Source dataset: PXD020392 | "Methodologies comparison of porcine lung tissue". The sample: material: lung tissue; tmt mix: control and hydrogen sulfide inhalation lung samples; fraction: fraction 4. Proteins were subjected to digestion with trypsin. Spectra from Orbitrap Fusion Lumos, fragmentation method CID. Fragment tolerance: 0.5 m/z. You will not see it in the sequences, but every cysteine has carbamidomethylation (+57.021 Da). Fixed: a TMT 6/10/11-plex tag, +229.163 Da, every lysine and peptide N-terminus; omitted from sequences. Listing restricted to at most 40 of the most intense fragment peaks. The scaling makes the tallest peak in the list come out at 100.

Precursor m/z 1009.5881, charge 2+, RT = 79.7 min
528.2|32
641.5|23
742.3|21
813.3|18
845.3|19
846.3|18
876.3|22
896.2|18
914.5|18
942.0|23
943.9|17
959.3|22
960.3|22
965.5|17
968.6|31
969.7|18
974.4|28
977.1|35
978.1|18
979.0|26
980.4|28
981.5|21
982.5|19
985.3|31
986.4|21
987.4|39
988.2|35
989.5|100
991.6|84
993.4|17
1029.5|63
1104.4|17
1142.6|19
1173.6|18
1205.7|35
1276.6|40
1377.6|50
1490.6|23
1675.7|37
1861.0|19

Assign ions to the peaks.
876.3 y8
989.5 y9 +I
1104.4 y10 +D
1205.7 y11 +T
1276.6 y12 +A
1377.6 y13 +T
1490.6 y14 +L
1675.7 y16 +GQ
528.2 b3 +LGQ
641.5 b4 +L
742.3 b5 +T
813.3 b6 +A
914.5 b7 +T
1029.5 b8 +D
1142.6 b9 +I

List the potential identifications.
LGQLTATDITSSSLLLR
Posterior probability: 99%

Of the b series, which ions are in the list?
b3, b4, b5, b6, b7, b8 and b9.

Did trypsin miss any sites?
No.

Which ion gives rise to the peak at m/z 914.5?
What appears at m/z 914.5 is b7, namely the first 7 residues (LGQLTAT), charge 1+.